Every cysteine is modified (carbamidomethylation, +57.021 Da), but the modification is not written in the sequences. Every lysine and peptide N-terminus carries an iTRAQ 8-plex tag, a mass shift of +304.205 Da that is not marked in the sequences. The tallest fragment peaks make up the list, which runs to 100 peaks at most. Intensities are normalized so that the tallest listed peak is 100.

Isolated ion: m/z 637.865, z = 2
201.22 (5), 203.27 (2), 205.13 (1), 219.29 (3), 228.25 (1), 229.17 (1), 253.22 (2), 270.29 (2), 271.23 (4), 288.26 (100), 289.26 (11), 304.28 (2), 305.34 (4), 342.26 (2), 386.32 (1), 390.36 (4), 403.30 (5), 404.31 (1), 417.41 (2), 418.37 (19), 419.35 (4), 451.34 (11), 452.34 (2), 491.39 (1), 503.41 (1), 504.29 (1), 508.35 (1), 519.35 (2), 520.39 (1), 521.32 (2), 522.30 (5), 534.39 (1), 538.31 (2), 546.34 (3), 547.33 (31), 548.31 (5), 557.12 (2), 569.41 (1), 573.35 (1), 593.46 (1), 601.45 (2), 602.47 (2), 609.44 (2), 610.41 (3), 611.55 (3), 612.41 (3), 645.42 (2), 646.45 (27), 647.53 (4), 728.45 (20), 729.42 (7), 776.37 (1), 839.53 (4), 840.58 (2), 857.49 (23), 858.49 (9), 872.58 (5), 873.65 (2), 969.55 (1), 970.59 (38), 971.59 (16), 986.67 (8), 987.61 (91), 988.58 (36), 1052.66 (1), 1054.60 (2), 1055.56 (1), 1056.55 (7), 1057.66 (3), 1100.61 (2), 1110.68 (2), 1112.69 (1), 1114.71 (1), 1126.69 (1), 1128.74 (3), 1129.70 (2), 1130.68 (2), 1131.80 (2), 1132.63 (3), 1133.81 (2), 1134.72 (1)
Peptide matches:
1. LEVPEDLR (confidence 0.85)
2. LEVPEDIR (confidence 0.10)
The I/L forms fit the peaks equally well.
Modified residues: only the fixed ones
Elemental formula: C49[13C]7H95N14[15N]O18
Calculated mass: 1273.7185 Da
Cleavages seen: 5 of 7
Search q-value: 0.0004
Neutral mass: 1273.715 Da
Stretches of unproven order: P4-E5, L7-R8
Assignments (first sequence):
y2+	288.26
y3+	403.30
y6+	728.45
y7+	857.49
b1+	418.37
b2+	547.33
b3+	646.45
b5+	872.58
b6+	987.61
y2-NH3+	271.23
y5-NH3+	612.41
y7-H2O+	839.53
a1+	390.36
a2+	519.35
y3+ isotope	404.31
b1+ isotope	419.35
b2+ isotope	548.31
b3+ isotope	647.53
y6+ isotope	729.42
y7-H2O+ isotope	840.58
y7+ isotope	858.49
b5+ isotope	873.65
b6+ isotope	988.58

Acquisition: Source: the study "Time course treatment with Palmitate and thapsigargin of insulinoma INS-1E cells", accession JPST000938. Sample source (organism): Rattus rattus. The sample: material: INS-1E insulinoma cells; strain: INS-1E. Enzymatic digestion was performed using trypsin. Acquisition details: instrument LTQ Orbitrap Velos, fragmentation CID. Low-resolution MS/MS; allow 0.5 m/z on fragment masses.